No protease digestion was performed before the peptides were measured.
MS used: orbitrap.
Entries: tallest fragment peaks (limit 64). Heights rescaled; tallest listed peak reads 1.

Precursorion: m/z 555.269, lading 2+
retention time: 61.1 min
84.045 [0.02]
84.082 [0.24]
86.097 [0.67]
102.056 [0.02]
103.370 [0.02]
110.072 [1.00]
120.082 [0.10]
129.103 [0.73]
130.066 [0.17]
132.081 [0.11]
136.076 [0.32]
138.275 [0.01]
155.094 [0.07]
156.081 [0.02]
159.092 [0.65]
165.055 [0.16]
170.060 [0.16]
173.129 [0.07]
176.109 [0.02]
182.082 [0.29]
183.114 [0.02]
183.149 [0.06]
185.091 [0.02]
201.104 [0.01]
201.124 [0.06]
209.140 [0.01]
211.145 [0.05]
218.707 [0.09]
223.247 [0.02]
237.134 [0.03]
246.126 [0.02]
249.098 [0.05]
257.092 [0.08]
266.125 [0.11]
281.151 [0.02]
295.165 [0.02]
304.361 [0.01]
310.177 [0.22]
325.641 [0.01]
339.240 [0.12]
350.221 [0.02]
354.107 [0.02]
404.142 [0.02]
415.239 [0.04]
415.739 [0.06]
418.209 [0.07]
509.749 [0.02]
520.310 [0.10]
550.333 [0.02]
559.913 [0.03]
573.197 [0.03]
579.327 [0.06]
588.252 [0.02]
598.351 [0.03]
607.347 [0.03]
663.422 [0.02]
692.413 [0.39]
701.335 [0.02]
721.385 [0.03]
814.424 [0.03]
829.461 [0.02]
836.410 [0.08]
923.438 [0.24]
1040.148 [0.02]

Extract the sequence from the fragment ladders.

The precursor's neutral mass is 1108.523 Da, given m/z 555.269 and charge 2+.

y series | from C-terminus | start H2O + H+ (19.018):
y1 182.082: +163.064 = Y
y2 310.177: +128.095 = K
y4 520.310: +210.133 = a mass that would fit L/I + P
y5 607.347: +87.037 = S
y6 721.385: +114.038 = N
y7 836.410: +115.025 = D
y8 923.438: +87.028 = S
Delta (MH+ - last y): 186.09 = W

Reading, N- to C-terminus: WSDNS<gap 210.133>KY (unresolved stretches are given as masses).

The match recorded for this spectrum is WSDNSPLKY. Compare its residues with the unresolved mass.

Gap 210.133 -> PL (210.137)
Its calculated mass is 1108.519 Da, and the precursor gives 1108.523.

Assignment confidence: 99%
Fragment assignments:
y1	182.082
y2	310.177
y4	520.310
y5	607.347
y6	721.385
y7	836.410
y8	923.438
y5-18^2	295.165
b5-17	573.197
a2	246.126
internal PLK	339.240
internal SDNS	404.142
imm(K-17)	84.082
imm(L/I)	86.097
imm(Y)	136.076
imm(W)	159.092